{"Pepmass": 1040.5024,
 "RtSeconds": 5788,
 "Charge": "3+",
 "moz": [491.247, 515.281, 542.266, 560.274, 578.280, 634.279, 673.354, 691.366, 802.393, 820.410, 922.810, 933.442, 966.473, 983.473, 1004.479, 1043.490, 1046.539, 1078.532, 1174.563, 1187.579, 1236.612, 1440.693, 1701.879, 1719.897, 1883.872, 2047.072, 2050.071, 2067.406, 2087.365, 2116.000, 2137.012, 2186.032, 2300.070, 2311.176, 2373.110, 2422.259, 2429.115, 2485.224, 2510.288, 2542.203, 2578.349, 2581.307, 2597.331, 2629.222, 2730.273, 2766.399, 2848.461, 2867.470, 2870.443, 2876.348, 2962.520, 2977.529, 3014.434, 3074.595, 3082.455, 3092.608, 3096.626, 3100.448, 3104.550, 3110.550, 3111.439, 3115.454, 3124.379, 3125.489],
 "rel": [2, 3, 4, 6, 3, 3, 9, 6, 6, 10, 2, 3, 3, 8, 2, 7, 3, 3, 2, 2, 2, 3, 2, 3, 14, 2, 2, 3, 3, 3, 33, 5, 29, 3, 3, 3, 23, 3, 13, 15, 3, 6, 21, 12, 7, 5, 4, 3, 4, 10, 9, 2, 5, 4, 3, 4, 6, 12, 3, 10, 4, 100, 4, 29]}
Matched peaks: [(634.28, "y5"), (933.44, "y7 +WL"), (1004.48, "y8 +A"), (1883.87, "y16"), (2137.01, "y19 +GPV"), (2300.07, "y20 +Y"), (2429.12, "y21 +E"), (2542.20, "y22 +L"), (2629.22, "y23 +S"), (2730.27, "y24 +T"), (491.25, "b4"), (578.28, "b5 +S"), (691.37, "b6 +L"), (820.41, "b7 +E"), (983.47, "b8 +Y"), (1236.61, "b11 +GPV"), (2116.00, "b19"), (2373.11, "b21 +AW"), (560.27, "b5-H2O"), (673.35, "b6-H2O"), (802.39, "b7-H2O")]
Suggested sequence: EIFTSLEYGPVPESHAC(pam)ALAWLDTQDR
Confidence in the match: fairly high, 90%
Modifications: propionamide on C17 | Chemical formula: C139H207N35O45S | Monoisotopic mass: 3118.4706 Da | Intensity explained: 37% | Cleavages seen: 11 of 26 | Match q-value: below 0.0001 | Source protein: Aldehyde dehydrogenase family 16 member A1 (ALDH16A1, Q8IZ83) | Residues: 12-38 | Organism: Homo sapiens | Neutral mass: 3118.485 Da

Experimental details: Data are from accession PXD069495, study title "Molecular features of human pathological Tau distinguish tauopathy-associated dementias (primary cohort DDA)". Source species: Homo sapiens. Recorded for this sample: material: cerebral cortex; clinical group: chronic traumatic encephalopathy; extract: sarkosyl-insoluble fraction. Protease: trypsin. Note that the instrument was timsTOF Pro.